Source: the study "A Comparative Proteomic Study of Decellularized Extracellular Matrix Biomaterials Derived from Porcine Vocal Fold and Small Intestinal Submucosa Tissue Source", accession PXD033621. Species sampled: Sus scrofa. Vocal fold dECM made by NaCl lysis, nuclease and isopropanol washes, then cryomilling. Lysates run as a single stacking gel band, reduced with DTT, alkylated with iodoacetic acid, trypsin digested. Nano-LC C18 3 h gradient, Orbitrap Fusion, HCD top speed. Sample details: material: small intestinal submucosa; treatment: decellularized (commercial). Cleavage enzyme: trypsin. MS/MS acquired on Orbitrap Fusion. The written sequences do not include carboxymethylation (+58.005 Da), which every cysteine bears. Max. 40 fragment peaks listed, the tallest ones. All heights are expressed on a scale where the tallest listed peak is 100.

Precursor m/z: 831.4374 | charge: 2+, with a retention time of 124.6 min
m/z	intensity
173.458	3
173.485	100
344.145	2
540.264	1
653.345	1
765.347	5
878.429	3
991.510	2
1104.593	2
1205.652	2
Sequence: EDVLTLLLP(+15.99)VM(+15.99)GDSK
How sure: very low, 35%
Alternative assignments: none close
Ion assignments:
765.347: y(7)
878.429: y(8)
991.510: y(9)
1205.652: y(11)
344.145: b(3)
1104.593: y(10)
540.264: b(5)-H2O
653.345: b(6)-H2O